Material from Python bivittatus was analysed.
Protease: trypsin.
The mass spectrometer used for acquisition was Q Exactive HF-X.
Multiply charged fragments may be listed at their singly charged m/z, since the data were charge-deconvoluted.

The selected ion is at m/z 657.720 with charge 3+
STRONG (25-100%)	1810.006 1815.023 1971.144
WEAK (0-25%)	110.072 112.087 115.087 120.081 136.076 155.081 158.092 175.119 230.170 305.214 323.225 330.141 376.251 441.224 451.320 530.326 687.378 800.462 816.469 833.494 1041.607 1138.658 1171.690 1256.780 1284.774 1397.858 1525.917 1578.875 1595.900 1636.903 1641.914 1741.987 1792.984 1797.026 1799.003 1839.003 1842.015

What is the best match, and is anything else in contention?
1. (tmtpro)-APGFRPGLAILQVGDR	0.99

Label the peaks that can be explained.
1971.144  precursor
1138.658  y(11)
175.119  y(1)
1595.900  y(15)
376.251  b(1)
1578.875  y(15)-NH3
1797.026  b(15)
1284.774  b(10)
1525.917  b(12)
1397.858  b(11)
120.081  imm(F)
833.494  b(5)
687.378  y(6)
816.469  b(5)-NH3
158.092  y(1)-NH3
1171.690  b(9)
305.214  cleaved tag
112.087  imm(R-NH3)
800.462  y(7)
530.326  b(3)
1041.607  y(10)
330.141  y(3)-NH3
1256.780  a(10)

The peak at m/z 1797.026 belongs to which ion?
m/z 1797.026 is identified as b(15), representing the first 15 residues (APGFRPGLAILQVGD), charge 1+.

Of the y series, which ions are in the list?
y1, y6, y7, y10, y11 and y15.

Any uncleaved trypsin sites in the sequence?
None.

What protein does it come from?
C-1-tetrahydrofolate synthase, cytoplasmic (LOC103050569, A0A9F2R0I5), residues 31 to 46.